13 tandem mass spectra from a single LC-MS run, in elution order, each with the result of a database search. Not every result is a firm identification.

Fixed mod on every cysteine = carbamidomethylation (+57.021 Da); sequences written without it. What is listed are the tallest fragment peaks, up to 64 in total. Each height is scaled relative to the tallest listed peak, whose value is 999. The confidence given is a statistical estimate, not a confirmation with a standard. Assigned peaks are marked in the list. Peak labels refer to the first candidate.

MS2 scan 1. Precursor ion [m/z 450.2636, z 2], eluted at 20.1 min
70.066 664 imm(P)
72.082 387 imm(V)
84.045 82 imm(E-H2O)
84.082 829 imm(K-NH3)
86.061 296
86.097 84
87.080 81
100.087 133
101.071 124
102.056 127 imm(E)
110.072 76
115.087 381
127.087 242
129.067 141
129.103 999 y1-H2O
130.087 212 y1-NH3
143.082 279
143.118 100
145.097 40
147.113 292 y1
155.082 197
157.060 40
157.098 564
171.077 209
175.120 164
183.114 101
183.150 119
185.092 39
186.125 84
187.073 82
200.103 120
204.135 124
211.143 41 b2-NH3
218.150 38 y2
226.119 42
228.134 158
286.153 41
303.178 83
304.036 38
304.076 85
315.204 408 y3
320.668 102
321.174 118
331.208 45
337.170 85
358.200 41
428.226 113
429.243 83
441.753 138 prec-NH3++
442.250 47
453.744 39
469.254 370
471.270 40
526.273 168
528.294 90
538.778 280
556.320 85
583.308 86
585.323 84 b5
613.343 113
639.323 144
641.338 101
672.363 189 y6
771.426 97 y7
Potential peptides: {"KVEVEPAK": "98%"}
Mods: none | Order taken from the database: E3-E5

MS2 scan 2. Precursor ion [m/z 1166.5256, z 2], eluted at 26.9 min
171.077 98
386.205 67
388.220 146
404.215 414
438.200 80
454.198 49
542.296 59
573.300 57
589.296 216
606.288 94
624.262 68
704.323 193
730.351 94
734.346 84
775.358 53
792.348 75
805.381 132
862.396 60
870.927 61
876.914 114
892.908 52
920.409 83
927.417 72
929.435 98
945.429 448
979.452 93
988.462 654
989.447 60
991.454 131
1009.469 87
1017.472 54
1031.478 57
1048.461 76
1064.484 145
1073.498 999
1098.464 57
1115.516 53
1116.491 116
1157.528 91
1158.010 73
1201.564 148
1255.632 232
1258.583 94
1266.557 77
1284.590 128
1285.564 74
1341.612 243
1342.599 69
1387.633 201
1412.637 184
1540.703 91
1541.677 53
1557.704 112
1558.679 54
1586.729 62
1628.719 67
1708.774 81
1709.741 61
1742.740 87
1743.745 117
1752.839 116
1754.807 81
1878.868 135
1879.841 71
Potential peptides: none found

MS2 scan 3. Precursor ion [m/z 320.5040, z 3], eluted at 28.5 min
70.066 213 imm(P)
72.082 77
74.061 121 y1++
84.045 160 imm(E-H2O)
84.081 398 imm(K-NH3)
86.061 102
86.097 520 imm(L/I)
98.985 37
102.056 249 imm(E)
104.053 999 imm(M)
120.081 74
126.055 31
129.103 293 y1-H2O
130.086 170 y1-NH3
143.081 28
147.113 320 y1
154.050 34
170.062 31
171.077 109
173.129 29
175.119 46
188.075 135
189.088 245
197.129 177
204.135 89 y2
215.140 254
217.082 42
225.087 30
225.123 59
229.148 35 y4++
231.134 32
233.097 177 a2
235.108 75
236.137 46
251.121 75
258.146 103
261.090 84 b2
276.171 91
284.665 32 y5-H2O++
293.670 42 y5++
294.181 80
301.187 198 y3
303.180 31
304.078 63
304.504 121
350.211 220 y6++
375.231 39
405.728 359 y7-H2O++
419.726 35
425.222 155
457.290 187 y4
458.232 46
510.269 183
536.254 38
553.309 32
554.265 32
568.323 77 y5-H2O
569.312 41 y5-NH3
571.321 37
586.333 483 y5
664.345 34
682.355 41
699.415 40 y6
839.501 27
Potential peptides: {"MELERPGK": "99%"}
Mods: none | Order taken from the database: M1-E2

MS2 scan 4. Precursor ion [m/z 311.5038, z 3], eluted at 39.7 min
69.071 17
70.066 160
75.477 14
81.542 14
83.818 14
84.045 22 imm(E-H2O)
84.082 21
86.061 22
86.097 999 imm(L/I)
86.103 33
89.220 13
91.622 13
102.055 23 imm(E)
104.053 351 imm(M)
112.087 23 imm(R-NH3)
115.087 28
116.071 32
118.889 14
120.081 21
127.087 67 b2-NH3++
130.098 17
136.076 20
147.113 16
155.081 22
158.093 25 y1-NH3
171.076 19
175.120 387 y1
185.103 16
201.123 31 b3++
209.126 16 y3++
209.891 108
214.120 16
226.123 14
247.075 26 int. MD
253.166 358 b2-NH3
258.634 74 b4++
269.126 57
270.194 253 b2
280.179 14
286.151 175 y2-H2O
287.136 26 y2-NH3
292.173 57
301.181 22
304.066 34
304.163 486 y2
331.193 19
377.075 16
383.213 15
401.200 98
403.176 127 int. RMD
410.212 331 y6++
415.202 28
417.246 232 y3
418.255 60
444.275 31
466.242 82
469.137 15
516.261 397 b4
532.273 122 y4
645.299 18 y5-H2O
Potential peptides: {"LRMDLER": "50%", "IRMDLER": "50%"}

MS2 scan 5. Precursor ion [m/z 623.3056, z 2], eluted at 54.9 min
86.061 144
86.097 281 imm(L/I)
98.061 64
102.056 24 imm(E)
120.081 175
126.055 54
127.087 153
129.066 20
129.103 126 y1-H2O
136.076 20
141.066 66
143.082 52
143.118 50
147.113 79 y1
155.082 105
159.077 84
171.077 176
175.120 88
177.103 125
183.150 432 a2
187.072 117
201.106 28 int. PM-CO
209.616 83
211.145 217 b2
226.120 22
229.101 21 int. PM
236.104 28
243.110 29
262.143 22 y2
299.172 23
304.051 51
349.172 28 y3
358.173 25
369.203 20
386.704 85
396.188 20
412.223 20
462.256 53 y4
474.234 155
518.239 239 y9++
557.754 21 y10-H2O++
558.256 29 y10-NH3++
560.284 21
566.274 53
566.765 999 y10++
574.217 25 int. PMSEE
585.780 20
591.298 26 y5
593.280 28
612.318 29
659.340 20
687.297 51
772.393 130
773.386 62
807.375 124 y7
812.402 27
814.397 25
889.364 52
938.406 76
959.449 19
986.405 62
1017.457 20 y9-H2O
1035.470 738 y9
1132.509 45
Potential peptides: {"LPPMSEELSDK": "99%"}
Mods: none | Order taken from the database: P3-M4, S5-E6

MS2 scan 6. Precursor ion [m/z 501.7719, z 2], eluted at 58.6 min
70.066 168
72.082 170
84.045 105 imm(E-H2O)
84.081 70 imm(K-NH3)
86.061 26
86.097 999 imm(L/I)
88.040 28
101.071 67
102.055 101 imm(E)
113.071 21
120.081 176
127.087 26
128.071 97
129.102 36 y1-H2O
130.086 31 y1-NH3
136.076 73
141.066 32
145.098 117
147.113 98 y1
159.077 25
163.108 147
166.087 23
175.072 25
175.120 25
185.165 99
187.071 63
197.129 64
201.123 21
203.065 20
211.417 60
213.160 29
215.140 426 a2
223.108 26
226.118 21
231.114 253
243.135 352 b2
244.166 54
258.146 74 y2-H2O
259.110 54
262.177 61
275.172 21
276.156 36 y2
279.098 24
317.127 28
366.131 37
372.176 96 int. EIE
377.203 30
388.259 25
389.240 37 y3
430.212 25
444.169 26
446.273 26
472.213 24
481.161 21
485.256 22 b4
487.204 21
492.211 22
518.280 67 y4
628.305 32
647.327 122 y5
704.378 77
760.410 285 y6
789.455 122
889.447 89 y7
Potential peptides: {"LEIEELEK": "99%"}
Mods: none | Order taken from the database: none

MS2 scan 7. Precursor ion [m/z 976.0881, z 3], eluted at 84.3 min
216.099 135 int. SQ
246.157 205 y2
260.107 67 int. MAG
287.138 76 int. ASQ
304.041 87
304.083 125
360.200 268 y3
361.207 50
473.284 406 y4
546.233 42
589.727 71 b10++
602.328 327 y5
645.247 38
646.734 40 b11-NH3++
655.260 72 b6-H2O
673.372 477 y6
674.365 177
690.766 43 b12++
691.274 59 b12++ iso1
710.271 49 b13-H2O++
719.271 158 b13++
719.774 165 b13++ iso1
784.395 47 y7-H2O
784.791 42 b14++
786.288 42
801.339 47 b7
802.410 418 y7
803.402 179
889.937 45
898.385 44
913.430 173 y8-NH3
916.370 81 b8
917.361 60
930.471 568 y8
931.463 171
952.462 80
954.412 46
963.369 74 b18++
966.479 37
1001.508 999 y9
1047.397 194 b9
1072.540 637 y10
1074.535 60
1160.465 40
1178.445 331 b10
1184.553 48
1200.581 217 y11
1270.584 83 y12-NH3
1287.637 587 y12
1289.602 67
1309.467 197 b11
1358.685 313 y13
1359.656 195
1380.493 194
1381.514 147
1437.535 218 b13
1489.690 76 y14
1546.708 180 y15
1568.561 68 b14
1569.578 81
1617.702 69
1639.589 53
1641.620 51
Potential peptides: {"KQDDADQDMMMAGMASQAAQEAELNAR": "99%"}
Mods: none | Order taken from the database: K1-Q7, A26-R27

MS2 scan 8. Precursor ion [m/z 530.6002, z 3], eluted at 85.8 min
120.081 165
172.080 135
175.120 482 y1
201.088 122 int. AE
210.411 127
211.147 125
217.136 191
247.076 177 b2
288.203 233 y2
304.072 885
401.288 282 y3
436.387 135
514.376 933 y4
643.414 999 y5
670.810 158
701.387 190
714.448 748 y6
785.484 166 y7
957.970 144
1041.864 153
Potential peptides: {"MDAQEETAAEILLR": "99%"}
Mods: none | Order taken from the database: M1-D2, A3-T7

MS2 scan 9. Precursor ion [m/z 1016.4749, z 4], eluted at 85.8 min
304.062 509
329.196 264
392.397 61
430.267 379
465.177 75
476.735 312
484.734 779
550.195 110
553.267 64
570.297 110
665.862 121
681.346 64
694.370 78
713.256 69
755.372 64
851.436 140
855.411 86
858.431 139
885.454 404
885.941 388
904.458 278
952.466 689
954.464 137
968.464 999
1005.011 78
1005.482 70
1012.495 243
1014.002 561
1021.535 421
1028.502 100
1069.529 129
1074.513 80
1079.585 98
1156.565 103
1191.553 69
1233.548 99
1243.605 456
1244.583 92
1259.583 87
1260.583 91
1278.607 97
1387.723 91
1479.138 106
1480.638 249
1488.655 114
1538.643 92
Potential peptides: unidentified

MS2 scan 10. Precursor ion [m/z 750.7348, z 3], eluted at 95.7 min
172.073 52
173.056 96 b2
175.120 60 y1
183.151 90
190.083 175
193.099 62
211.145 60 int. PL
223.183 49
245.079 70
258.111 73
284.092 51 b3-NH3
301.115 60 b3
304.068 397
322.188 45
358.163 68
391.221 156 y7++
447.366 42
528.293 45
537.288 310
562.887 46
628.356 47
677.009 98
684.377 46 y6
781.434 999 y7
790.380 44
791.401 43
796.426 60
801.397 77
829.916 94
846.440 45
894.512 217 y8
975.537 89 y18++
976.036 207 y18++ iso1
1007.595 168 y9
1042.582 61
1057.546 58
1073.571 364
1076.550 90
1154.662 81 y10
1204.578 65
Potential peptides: {"DGQPLSLGQEAFLLPGTHTLR": "90%"}
Mods: none | Order taken from the database: D1-G2, P4-A11, G16-L20

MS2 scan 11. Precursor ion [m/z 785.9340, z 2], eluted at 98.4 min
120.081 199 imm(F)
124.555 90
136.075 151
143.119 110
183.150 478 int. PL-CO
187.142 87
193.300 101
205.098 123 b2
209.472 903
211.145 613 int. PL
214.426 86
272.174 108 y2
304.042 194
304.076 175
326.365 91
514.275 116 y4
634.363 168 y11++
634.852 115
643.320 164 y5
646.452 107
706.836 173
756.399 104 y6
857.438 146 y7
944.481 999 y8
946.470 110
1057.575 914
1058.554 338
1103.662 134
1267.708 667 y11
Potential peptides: {"FGVPLLSTLEQNPR": "99%"}
Mods: none | Order taken from the database: F1-G2, P4-L6, Q11-N12, P13-R14

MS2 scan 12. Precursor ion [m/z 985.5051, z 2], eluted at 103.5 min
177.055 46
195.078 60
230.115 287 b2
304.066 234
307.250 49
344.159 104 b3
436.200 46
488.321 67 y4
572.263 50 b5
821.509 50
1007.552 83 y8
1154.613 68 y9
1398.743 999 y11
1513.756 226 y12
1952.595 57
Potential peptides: {"TQNLDPFFENYISILR": "90%"}
Mods: none | Order taken from the database: T1-Q2, P6-F7, E9-I12, S13-R16

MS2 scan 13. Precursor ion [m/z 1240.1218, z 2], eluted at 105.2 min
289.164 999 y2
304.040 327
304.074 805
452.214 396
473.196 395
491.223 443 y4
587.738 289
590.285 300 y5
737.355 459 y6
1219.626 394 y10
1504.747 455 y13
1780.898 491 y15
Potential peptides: {"ILDDEIFEGDIQQLLFVSDNR": "90%"}
Mods: none | Order taken from the database: I1-I6, F7-E8, G9-I11, Q12-L15, S18-D19, N20-R21

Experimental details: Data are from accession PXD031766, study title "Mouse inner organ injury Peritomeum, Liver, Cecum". The sample is from Mus musculus. Recorded for this sample: strain: C57BL/6J; genotype: wild type; material: peritoneum; site: original labeled patch; treatment: surface matrix labeling with NHS-biotin and distant injury; time: 24 hours post injury; extract: streptavidin pulldown of biotin-labeled matrix. Proteolysis: trypsin. MS instrument: Q Exactive HF | fragmentation: HCD.